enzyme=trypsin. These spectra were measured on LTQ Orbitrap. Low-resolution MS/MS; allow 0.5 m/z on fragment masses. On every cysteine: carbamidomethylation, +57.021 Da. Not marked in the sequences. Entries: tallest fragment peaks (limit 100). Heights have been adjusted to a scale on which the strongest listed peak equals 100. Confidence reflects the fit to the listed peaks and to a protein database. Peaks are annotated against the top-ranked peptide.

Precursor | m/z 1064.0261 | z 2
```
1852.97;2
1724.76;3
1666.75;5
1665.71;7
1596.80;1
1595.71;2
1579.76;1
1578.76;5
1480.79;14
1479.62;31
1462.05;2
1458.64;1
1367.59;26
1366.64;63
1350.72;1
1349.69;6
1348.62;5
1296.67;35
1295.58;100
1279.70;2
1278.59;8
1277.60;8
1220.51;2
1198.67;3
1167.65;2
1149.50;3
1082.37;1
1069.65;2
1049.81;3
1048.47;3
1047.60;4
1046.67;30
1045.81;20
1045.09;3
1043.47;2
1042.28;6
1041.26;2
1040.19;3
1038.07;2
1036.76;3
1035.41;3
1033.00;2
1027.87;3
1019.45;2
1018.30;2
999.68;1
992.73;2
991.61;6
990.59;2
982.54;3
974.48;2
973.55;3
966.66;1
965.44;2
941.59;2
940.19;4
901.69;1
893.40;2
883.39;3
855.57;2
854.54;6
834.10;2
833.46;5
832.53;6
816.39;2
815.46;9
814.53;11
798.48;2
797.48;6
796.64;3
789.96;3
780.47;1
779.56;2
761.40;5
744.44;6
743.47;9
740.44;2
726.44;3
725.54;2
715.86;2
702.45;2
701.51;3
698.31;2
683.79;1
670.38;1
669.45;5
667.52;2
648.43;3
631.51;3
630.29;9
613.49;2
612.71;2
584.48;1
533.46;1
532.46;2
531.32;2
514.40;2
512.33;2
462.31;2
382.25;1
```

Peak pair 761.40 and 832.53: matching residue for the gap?
A residue mass of 71.04, that of alanine (A), matches the observed gap of 71.13.

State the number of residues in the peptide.
Residues: 19.

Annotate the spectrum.
462.31 b4, 630.29 b6-H2O, 669.45 y5, 670.38 y5 isotope, 743.47 b7-H2O, 761.40 b7, 797.48 y6, 798.48 y6 isotope, 814.53 b8-H2O, 832.53 b8, 854.54 y7, 855.57 y7 isotope, 940.19 y17^2+, 982.54 y8, 1198.67 y10, 1277.60 y11-H2O, 1295.58 y11, 1296.67 y11 isotope, 1348.62 y12-H2O, 1349.69 y12-NH3, 1350.72 y12-NH3 isotope, 1366.64 y12, 1367.59 y12 isotope, 1479.62 y13, 1480.79 y13 isotope, 1595.71 b15, 1596.80 b15 isotope, 1665.71 y15, 1666.75 y15 isotope, 1724.76 b16, 1852.97 b17

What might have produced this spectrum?
FTNVSVIAPESQGQHEQQK
ID confidence: 0.99
Other candidates: none

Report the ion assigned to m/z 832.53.
Assignment for m/z 832.53: b8, i.e. the first 8 residues (FTNVSVIA), charge 1+.